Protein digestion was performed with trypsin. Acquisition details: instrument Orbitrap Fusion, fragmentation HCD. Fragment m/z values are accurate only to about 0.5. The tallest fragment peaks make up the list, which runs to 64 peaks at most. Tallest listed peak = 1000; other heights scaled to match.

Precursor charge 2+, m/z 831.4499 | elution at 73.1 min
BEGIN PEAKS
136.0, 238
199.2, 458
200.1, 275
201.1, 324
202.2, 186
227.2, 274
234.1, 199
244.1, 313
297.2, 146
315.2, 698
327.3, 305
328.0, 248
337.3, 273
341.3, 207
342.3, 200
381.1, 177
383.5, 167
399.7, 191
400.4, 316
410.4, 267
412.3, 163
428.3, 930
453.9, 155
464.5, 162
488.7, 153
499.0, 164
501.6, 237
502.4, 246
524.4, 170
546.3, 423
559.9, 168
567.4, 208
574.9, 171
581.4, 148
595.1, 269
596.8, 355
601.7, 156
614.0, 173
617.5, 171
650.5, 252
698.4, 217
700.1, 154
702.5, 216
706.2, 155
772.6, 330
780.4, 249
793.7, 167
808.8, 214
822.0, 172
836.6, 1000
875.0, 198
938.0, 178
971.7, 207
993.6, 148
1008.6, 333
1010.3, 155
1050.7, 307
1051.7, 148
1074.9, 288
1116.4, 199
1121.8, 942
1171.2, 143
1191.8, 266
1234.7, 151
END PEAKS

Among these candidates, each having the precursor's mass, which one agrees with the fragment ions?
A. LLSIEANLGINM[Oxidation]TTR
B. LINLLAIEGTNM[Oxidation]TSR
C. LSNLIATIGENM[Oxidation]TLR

Final answer: C, LSNLIATIGENM[Oxidation]TLR. In terms of matched b and y ions, the counts are 3 for A, 5 for B and 9 for C.

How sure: secure
Explained peaks: b2 = 201.1 | b3-H2O = 297.2 | b3 = 315.2 | a4 = 400.4 | b4-H2O = 410.4 | b4 = 428.3 | b5-NH3 = 524.4 | y5 = 650.5 | b8-H2O = 808.8 | y7 = 836.6 | y9 = 1050.7 | y9 13C = 1051.7 | y10 = 1121.8 | y11 = 1234.7